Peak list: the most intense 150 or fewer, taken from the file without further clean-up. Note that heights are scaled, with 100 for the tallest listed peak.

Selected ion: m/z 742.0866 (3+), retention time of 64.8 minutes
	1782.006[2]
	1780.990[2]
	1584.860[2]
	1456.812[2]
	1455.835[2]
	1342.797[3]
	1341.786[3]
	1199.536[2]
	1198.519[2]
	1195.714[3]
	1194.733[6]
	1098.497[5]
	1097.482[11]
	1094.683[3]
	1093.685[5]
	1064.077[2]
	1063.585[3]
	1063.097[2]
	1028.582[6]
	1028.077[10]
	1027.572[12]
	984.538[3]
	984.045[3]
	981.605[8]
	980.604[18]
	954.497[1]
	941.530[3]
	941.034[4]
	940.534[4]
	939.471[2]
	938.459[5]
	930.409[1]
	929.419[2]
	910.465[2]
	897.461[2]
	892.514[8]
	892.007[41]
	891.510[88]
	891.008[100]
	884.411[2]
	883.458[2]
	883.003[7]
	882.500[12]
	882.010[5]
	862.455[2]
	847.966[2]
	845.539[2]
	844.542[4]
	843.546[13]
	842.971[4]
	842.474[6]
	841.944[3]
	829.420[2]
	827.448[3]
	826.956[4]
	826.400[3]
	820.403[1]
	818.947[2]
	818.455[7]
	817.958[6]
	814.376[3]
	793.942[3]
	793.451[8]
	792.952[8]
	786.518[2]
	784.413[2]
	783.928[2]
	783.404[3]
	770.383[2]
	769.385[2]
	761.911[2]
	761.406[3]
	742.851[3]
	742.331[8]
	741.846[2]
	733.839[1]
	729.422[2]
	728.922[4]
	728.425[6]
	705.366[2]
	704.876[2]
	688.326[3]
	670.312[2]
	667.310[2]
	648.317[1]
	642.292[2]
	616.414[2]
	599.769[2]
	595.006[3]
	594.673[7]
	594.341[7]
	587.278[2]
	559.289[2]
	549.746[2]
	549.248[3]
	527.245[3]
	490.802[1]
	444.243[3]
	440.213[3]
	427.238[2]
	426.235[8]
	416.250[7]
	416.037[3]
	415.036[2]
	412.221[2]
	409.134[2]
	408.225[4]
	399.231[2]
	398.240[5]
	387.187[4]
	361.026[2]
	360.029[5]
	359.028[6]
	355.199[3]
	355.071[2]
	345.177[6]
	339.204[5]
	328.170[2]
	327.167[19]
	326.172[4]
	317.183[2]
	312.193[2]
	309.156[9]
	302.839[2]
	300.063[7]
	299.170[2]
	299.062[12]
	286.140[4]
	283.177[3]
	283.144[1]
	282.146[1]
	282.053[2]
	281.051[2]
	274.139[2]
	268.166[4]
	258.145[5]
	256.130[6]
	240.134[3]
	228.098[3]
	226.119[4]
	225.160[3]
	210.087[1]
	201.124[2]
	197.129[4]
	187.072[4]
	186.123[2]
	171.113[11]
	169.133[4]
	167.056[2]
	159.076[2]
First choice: VASSVPVENFTIHGGLSRILK (very high, 99%)
Modified residues: none
Elemental formula: C100H166N28O29
Calculated monoisotopic mass: 2223.2376 Da
Intensity explained: 65%
Bond coverage: 15 of 20
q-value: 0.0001
Neutral mass: 2223.238 Da
Stretches of unproven order: G15-L16, S17-K21
Explained peaks:
- int(AS), 159.076
- int(VP-CO), 169.133
- b2, 171.113
- int(VP), 197.129
- int(LS), 201.124
- b3-H2O, 240.134
- int(SSV-H2O), 256.130
- b3, 258.145
- int(SSV), 274.139
- a4, 317.183
- int(PVE), 326.172
- b4-H2O, 327.167
- b4-H2O isotope, 328.170
- b4, 345.177
- a5, 416.250
- b5-H2O, 426.235
- b5-H2O isotope, 427.238
- int(PVEN), 440.213
- b5, 444.243
- y9 2+, 490.802
- int(PVENF), 587.278
- y5, 616.414
- int(PVENFT), 688.326
- y13 2+, 728.425
- y13 2+ isotope, 728.922
- y13 2+ 2nd isotope, 729.422
- y14-H2O 2+, 783.928
- y7, 786.518
- y14 2+, 792.952
- y14 2+ isotope, 793.451
- y15 2+, 842.474
- y15 2+ isotope, 842.971
- y8, 843.546
- y8 isotope, 844.542
- y8 2nd isotope, 845.539
- y16-H2O 2+, 882.010
- y16-NH3 2+, 882.500
- y16-NH3 2+ isotope, 883.003
- b9, 883.458
- y16 2+, 891.008
- y16 2+ isotope, 891.510
- y16 2+ 2nd isotope, 892.007
- y16 2+ 3rd isotope, 892.514
- y17 2+, 940.534
- y17 2+ isotope, 941.034
- y17 2+ 2nd isotope, 941.530
- y9, 980.604
- y9 isotope, 981.605
- y18 2+, 984.045
- y19 2+, 1027.572
- y19 2+ isotope, 1028.077
- y19 2+ 2nd isotope, 1028.582
- y20 2+, 1063.097
- y10, 1093.685
- y10 isotope, 1094.683
- y11, 1194.733
- y12, 1341.786
- y12 isotope, 1342.797
- y13, 1455.835
- y14, 1584.860
- y16, 1780.990
- y16 isotope, 1782.006

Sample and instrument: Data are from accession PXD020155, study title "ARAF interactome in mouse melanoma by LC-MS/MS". Sample: Mus musculus. Sample details: strain: NRAS-mutated mouse melanoma cells; material: cultured melanoma cells; medium: HAM F-12 with 10% fetal bovine serum; extract: anti-ARAF immunoprecipitation, on-bead tryptic digest. Protease: trypsin. For these measurements the instrument was Q Exactive HF-X and fragmentation was done by HCD.